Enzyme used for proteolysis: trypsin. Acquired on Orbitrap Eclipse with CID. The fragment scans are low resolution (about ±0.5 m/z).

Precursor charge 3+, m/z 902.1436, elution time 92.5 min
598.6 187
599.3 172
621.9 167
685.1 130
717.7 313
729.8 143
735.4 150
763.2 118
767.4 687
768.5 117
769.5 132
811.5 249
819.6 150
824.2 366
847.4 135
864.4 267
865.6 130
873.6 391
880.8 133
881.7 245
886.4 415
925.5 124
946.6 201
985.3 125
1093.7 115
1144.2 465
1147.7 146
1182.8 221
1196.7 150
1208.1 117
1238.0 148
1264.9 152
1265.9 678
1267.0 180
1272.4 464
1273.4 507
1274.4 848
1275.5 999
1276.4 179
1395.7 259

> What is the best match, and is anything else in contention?
[TMTpro]-LTSEEFNAIFTFYDK[TMTpro]DR [confident, 99%]

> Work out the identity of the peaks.
1147.7 is y6, 1395.7 is y8, 847.4 is y11 2+, 985.3 is y13 2+, 1093.7 is y15 2+, 1144.2 is y16 2+, 763.2 is y16 3+, 735.4 is b4, 864.4 is b5, 1196.7 is b8, 599.3 is b8 2+, 1208.1 is b15 2+, 1265.9 is b16 2+, 925.5 is b13-H2O 2+, 865.6 is b5 isotope